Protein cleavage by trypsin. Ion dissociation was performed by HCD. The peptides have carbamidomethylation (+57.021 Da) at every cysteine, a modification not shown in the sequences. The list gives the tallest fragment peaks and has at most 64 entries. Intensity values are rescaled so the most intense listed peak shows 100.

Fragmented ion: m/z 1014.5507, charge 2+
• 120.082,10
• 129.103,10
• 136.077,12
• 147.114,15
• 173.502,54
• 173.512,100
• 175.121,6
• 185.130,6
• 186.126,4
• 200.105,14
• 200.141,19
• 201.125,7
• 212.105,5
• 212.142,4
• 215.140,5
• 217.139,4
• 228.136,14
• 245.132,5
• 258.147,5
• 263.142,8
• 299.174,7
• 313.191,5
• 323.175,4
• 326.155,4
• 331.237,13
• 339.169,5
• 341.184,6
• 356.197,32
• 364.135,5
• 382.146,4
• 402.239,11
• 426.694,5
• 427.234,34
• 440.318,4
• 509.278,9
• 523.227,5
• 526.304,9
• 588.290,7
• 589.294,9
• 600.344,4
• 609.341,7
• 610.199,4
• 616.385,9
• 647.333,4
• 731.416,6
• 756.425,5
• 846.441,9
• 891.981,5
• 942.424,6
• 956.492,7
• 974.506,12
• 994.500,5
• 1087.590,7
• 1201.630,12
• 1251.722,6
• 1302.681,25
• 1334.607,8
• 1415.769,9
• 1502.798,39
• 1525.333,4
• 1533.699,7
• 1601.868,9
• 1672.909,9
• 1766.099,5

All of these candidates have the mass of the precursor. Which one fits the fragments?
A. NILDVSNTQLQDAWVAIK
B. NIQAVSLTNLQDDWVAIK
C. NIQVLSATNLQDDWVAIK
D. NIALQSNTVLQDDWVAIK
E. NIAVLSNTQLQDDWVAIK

Answer: B
Ion matches (b and y): 4 for A, 17 for B, 12 for C, 9 for D and 9 for E.

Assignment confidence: confident, 99%
What each peak is:
  1502.798 y13
  427.234 b4
  356.197 b3
  1302.681 y11
  200.141 a2
  147.114 y1
  200.105 int(QA)
  228.136 b2
  331.237 y3
  974.506 y8
  1201.630 y10
  129.103 y1-H2O
  846.441 y7
  526.304 b5
  1601.868 y14
  1672.909 y15
  1415.769 y12
  616.385 y5
  509.278 b5-NH3
  299.174 int(QAV)
  1087.590 y9
  201.125 int(SL)
  956.492 y8-H2O
  731.416 y6
  185.130 int(AI)
  891.981 y16-H2O^2
  313.191 int(IQA)
  339.169 b3-NH3
  215.140 int(LT)
  258.147 int(AVS)